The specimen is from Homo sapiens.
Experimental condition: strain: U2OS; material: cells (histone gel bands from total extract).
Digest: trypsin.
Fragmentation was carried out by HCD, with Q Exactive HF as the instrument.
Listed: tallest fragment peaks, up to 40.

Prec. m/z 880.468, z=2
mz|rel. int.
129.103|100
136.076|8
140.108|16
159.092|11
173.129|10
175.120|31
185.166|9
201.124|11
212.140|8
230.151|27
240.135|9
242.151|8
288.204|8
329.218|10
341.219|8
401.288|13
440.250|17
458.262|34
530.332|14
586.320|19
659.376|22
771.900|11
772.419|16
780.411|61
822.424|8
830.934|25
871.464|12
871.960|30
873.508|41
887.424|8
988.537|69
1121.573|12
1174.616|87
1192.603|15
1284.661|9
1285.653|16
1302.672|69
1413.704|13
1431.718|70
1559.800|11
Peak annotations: 175.120 [y1 +R] | 288.204 [y2 +I] | 401.288 [y3 +L] | 530.332 [y4 +E] | 659.376 [y5 +E] | 873.508 [y7 +TI] | 988.537 [y8 +D] | 1174.616 [y9 +W] | 1302.672 [y10 +Q] | 1431.718 [y11 +E] | 1559.800 [y12 +K] | 780.411 [y12++] | 830.934 [y13++ +T] | 201.124 [b2 +VT] | 329.218 [b3 +K] | 458.262 [b4 +E] | 586.320 [b5 +Q] | 887.424 [b7 +WD] | 1284.661 [y10-H2O] | 1285.653 [y10-NH3] | 1413.704 [y11-H2O] | 771.900 [y12-NH3++] | 822.424 [y13-NH3++] | 440.250 [b4-H2O] | 173.129 [a2] | 871.464 [precursor-H2O++] | 871.960 [precursor-NH3++] | 212.140 [TK-H2O internal] | 230.151 [TK internal] | 159.092 [immonium W]
Sequence: VTKEQWDTIEELIR
Estimated probability: 0.99
Matched intensity: 79%; Bond coverage: 12 of 13; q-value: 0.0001; Protein's organism: Homo sapiens; Measured neutral mass: 1758.921 Da; Order not shown by the fragments: T8-I9